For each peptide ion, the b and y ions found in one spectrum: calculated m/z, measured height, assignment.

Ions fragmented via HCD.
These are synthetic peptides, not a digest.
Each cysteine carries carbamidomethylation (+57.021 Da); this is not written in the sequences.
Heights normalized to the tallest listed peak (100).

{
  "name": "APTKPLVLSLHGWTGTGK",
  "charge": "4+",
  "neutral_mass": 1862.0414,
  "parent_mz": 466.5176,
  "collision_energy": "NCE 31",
  "peak_mz": [147.1128,169.0972,204.1343,270.1448,305.1819,354.2262,362.2034,386.2085,398.2398,419.2313,422.2090,463.2511,478.7511,489.2769,522.2671,531.9752,565.6578,578.8091,598.0087,608.3766,628.3433,649.3304,684.8853,706.3519,733.4117,797.4592,843.4108,847.9830,956.4948,1043.5269,1156.6110],
  "int": [22,16,14,3,5,3,15,3,5,6,50,21,14,15,65,9,11,100,51,17,28,9,8,60,94,7,24,7,6,11,7],
  "ann": ["y1","b2","y2","b3","y3","b7^2+","y4","y11^3+","b4","y12^3+","y8^2+","y5","y9^2+","y14^3+","y10^2+","y15^3+","y16^3+","y11^2+","y17^3+","b6","y12^2+","y6","y13^2+","y7","y14^2+","y15^2+","y8","y16^2+","y9","y10","y11"]
}

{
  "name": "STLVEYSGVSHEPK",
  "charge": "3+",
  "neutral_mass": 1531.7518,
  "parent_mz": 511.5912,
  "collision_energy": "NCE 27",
  "peak_mz": [147.1128,189.0870,244.1656,299.1532,302.1711,348.6874,373.2082,377.1981,401.2395,420.7141,502.2458,510.2671,530.2820,566.7671,597.2991,616.3013,672.8433,696.3675,723.3672,753.3890,840.4210,1003.4843,1132.5270,1231.5953],
  "int": [2,36,28,2,10,1,3,4,3,10,35,4,1,72,22,100,90,4,6,20,29,26,18,1],
  "ann": ["y1","b2","y2","y5^2+","b3","y6^2+","y3","y7^2+","b4","y8^2+","y9^2+","y4","b5","y10^2+","y5","y11^2+","y12^2+","y6","y13^2+","y7","y8","y9","y10","y11"]
}

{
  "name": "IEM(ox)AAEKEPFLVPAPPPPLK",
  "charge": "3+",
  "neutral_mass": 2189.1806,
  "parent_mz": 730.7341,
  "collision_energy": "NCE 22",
  "peak_mz": [243.1339,324.7076,408.7525,458.2867,532.2436,551.3552,581.7761,638.3181,648.4079,661.2861,687.8523,816.4978,901.0165,915.5662,918.4237,974.5342,1162.5449,1275.6289,1374.6974],
  "int": [2,19,87,8,2,1,10,38,28,4,42,100,2,5,2,2,6,11,40],
  "ann": ["b2","y6^2+","y8^2+","y9^2+","b5","y5","b10^2+","b11^2+","y6","b6","b12^2+","y8","y17^2+","y9","b8","y18^2+","b10","b11","b12"]
}